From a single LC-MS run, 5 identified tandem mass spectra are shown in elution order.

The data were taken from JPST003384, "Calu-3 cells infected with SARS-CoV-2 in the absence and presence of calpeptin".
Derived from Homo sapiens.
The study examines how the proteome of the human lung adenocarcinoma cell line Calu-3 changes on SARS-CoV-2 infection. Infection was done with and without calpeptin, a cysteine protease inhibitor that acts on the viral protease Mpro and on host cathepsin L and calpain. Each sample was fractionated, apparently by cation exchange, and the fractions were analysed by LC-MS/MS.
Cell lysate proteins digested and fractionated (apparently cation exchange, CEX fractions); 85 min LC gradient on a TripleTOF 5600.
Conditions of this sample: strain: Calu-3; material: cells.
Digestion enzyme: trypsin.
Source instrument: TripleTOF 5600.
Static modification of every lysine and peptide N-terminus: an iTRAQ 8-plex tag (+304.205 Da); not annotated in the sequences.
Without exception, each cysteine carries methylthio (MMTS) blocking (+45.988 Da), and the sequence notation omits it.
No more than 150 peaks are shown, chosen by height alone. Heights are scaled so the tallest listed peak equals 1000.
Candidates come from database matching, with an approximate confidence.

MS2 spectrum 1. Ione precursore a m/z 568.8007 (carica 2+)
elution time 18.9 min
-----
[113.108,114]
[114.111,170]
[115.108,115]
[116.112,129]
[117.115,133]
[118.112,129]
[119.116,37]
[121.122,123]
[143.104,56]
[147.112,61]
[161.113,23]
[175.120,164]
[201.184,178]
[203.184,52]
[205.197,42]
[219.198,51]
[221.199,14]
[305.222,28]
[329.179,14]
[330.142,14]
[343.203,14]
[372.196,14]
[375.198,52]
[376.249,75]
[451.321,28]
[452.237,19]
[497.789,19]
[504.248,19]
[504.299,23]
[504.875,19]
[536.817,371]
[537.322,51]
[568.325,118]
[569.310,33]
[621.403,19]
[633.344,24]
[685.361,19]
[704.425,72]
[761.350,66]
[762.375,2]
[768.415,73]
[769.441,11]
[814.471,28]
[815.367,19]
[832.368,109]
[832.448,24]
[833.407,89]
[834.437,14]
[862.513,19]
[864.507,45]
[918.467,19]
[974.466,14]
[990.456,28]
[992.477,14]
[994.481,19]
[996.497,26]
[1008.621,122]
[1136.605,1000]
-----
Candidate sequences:
- AQEEAER: 90%
Matched peaks:
ion	m/z
y1	175.120
y3	375.198
y4	504.248
y6	761.350
b1	376.249
b2	504.299
b3	633.344
tag reporter	113.108
tag reporter	114.111
tag reporter	115.108
tag reporter	116.112
tag reporter	117.115
tag reporter	118.112
tag reporter	119.116
tag reporter	121.122

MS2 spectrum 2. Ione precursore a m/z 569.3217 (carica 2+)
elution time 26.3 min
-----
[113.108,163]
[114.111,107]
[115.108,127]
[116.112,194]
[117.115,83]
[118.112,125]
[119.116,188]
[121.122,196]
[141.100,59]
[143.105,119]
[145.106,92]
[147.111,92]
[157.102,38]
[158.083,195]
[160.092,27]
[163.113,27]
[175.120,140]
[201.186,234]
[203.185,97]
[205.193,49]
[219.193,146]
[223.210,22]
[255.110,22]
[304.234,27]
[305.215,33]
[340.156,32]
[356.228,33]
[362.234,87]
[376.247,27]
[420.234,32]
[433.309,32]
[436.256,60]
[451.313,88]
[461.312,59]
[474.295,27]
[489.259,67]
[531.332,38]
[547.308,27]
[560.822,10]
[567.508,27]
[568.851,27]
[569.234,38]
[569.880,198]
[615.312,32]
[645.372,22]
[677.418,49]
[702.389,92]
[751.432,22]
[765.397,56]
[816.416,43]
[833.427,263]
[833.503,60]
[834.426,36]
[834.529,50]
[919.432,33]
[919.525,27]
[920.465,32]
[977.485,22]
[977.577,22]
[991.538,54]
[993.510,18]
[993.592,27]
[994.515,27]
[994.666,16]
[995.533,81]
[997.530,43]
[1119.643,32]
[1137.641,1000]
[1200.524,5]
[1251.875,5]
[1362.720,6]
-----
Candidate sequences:
- MGNGTVVR: 90%
Matched peaks:
ion	m/z
y1	175.120
y4	474.295
y5	531.332
y6	645.372
y7	702.389
b1	436.256
b5	765.397
y3-NH3	356.228
parent-NH3(2+)	560.822
parent	1137.641
whole tag	305.215
tag reporter	113.108
tag reporter	114.111
tag reporter	115.108
tag reporter	116.112
tag reporter	117.115
tag reporter	118.112
tag reporter	119.116
tag reporter	121.122

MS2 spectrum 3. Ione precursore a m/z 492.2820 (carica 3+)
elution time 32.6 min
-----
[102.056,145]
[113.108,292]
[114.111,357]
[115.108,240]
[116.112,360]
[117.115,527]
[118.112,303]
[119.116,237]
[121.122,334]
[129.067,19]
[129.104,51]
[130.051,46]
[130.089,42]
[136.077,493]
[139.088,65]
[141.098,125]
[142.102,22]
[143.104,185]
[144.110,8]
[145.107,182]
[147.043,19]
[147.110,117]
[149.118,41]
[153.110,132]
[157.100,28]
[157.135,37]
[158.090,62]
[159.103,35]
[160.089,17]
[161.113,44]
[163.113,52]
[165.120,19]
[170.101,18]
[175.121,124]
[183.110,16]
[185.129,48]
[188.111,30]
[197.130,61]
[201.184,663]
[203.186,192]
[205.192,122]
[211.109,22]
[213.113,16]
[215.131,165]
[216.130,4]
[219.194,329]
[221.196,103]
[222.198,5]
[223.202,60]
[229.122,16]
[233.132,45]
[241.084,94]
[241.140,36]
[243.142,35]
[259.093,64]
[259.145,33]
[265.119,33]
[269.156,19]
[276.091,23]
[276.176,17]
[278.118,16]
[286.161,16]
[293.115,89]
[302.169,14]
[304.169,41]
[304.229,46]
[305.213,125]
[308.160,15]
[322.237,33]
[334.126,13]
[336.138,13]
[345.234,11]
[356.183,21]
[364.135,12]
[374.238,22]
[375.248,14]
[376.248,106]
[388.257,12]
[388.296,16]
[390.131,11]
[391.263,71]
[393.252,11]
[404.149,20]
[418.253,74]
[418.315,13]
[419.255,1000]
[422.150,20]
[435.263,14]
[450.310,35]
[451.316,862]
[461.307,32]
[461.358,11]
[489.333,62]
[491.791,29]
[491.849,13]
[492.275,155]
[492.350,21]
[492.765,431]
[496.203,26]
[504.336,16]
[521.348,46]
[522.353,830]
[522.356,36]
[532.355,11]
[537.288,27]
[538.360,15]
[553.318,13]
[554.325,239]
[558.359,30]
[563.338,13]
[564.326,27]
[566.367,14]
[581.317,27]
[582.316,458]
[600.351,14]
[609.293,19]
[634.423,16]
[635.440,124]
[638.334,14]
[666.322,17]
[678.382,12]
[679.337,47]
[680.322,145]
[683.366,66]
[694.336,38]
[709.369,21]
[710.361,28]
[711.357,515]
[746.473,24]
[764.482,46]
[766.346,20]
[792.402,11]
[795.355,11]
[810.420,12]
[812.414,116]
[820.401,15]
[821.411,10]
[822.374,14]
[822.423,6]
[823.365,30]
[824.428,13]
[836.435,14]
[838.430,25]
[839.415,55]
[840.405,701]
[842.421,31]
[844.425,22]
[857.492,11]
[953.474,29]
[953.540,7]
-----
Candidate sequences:
- NYEEIAK: 99%
Matched peaks:
ion	m/z
y1	451.316
y2	522.353
y3	635.440
y4	764.482
b1	419.255
b2	582.316
b3	711.357
b4	840.405
b5	953.474
y4-H2O	746.473
b3-NH3	694.336
b4-NH3	823.365
a1	391.263
a2	554.325
a3	683.366
internal IA-CO	157.135
internal IA	185.129
internal EE	259.093
internal YE-CO	265.119
internal YE	293.115
imm. Y	136.077
whole tag	305.213
tag reporter	113.108
tag reporter	114.111
tag reporter	115.108
tag reporter	116.112
tag reporter	117.115
tag reporter	118.112
tag reporter	119.116
tag reporter	121.122

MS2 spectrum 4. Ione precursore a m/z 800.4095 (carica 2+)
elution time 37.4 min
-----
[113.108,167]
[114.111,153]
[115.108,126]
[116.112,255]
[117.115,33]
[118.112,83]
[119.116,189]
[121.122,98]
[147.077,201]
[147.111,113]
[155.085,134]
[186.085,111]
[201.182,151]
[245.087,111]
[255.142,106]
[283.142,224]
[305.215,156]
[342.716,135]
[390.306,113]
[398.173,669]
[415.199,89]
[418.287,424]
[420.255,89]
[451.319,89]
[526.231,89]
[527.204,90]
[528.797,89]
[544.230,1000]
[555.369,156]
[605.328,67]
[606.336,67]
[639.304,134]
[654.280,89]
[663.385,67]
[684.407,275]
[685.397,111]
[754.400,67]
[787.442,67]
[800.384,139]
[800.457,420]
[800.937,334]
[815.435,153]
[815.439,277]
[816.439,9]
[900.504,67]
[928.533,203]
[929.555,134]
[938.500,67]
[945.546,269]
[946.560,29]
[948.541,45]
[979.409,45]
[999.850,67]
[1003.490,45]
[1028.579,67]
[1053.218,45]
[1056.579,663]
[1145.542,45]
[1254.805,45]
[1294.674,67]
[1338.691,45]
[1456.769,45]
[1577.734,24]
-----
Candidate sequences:
- IHEMLQPGQDQ: 99%
Matched peaks:
ion	m/z
y1	147.077
y5	544.230
b3	684.407
b4	815.439
b5	928.533
b6	1056.579
b6(2+)	528.797
b9	1338.691
y5-H2O	526.231
y5-NH3	527.204
y6-H2O	654.280
a1	390.306
a4	787.442
internal QPG	283.142
whole tag	305.215
tag reporter	113.108
tag reporter	114.111
tag reporter	115.108
tag reporter	116.112
tag reporter	117.115
tag reporter	118.112
tag reporter	119.116
tag reporter	121.122
b4 M+1	816.439

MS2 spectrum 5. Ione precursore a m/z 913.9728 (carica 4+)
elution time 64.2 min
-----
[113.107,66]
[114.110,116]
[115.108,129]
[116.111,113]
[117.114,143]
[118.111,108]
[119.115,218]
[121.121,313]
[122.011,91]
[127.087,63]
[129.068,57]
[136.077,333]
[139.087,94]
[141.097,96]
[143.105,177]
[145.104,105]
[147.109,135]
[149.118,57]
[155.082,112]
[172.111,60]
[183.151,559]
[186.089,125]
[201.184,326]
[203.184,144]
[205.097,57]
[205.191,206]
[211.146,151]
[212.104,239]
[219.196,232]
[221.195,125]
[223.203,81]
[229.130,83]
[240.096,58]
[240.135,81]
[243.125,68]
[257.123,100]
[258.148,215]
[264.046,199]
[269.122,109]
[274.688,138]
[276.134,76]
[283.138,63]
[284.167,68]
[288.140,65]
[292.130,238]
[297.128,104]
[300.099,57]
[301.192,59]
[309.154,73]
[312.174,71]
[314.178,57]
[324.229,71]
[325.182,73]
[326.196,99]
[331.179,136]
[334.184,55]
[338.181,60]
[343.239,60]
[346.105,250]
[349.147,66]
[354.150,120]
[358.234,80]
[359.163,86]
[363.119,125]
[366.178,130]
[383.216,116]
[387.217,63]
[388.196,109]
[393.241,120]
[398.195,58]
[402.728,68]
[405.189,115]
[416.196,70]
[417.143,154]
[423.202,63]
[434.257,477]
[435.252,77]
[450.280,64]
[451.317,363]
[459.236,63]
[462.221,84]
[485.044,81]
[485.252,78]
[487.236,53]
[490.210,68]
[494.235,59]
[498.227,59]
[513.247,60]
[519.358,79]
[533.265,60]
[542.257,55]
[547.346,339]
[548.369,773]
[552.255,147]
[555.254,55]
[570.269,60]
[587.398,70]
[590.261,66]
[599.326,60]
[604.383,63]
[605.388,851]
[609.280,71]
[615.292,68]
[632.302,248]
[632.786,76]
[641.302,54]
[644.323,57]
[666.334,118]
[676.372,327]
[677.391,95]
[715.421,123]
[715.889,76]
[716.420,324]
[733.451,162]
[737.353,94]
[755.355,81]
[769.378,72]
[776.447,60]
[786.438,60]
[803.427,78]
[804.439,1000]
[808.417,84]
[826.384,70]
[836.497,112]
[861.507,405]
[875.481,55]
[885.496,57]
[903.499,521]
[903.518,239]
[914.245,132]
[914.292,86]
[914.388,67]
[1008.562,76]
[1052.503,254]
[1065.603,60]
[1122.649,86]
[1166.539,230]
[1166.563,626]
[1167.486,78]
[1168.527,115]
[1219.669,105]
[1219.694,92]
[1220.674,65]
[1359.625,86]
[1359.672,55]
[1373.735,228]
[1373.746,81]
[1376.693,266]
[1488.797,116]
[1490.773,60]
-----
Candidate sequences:
- ELEQVCNPIISGLYQGAGGPGPGGFGAQGPK: 99%
Matched peaks:
ion	m/z
y1	451.317
y2	548.369
y2(2+)	274.688
y3	605.388
y4	733.451
y6	861.507
y7	1008.562
y8	1065.603
y10	1219.669
y12	1373.746
y13(2+)	715.889
y16(2+)	808.417
b1	434.257
b2	547.346
b3	676.372
b4	804.439
b5	903.518
b6	1052.503
b7	1166.539
b9	1376.693
y4-NH3	716.420
b4-H2O	786.438
b5-H2O	885.496
b9-NH3	1359.672
a4	776.447
internal GAG	186.089
internal GGP	212.104
internal QGA	257.123
internal GGPG	269.122
internal FGA	276.134
internal QGP	283.138
internal GPGP	309.154
internal PII	324.229
internal YQG	349.147
internal PGPGG	366.178
internal PGPGGF	513.247
imm. Y	136.077
tag reporter	113.107
tag reporter	114.110
tag reporter	115.108
tag reporter	116.111
tag reporter	117.114
tag reporter	118.111
tag reporter	119.115
tag reporter	121.121
y10 M+1	1220.674